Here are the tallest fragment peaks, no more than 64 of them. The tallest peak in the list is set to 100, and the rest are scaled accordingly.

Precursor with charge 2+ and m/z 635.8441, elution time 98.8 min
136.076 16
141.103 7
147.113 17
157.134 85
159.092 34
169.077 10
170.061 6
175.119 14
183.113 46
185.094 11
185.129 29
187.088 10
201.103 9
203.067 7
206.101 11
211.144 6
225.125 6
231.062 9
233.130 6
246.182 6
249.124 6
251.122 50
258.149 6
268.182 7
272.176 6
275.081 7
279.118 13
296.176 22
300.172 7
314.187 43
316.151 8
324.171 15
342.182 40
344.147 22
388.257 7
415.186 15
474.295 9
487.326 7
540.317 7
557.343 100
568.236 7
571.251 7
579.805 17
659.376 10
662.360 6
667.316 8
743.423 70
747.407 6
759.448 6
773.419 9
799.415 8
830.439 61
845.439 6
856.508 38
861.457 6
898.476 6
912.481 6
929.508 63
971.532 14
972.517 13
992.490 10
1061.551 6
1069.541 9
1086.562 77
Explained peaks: y1 +R 175.119; y5 557.343; y6 +W 743.423; y7 +I 856.508; y8 +D 971.532; y9 +N[+0.9840] 1086.562; b2 +AL 185.129; b4 +N[+0.9840]D 415.186; y5-NH3 540.317; y9-NH3 1069.541; a2 157.134; internal-N[+0.9840]D-CO 203.067; internal-N[+0.9840]D 231.062; internal-IW-CO 272.176; internal-IW 300.172; internal-LN[+0.9840]D 344.147; W immonium 159.092
Potential peptides:
- ALN[+0.9840]DIWPTLAR (prob. 95%)
Elemental formula: C58H91N15O17
Monoisotopic mass: 1269.6717 Da
Mass error: +1.5 ppm
Intensity explained: 45%
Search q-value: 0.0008
Species: Bombyx mori
Observed mass: 1269.674 Da

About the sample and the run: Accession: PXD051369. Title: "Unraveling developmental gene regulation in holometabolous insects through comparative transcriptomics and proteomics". Organism: Bombyx mori. Sample conditions: material: whole animal; time: pupa, day 3 post-pupation; stage: pupa. The peptides come from proteins digested with trypsin. Mass spectrometer Orbitrap Exploris 480, fragmentation HCD.